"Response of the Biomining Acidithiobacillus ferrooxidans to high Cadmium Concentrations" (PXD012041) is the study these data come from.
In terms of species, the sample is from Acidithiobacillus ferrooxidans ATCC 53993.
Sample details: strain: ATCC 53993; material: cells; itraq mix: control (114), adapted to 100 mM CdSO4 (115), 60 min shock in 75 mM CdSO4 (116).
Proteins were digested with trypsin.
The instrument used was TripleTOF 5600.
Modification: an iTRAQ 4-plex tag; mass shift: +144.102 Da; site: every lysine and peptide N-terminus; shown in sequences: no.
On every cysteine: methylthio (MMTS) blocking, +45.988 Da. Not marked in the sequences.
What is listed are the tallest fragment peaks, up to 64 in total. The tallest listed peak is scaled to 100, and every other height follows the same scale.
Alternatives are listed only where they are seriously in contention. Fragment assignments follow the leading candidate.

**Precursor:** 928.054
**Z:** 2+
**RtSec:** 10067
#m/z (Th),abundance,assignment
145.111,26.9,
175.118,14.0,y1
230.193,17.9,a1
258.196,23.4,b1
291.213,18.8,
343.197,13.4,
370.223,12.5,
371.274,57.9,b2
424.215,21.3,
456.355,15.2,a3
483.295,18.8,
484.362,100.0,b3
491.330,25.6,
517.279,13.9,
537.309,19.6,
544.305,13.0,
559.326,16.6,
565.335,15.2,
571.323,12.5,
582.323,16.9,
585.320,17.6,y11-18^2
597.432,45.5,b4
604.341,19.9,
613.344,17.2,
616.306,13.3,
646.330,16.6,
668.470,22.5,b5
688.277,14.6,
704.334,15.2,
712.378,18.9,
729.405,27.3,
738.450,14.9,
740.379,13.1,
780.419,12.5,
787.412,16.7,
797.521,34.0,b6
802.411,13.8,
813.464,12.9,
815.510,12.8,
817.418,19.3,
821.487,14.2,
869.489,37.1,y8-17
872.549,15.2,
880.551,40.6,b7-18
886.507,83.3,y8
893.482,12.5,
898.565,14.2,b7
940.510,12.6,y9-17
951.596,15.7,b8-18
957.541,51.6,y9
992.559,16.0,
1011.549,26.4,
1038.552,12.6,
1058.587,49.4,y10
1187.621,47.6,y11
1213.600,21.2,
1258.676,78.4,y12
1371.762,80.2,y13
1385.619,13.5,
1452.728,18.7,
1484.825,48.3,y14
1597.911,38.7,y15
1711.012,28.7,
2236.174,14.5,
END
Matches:
- ILLLAETAPPSGLIFR (confidence 99%)
Species: Acidithiobacillus ferrooxidans
Measured neutral mass: 1854.093 Da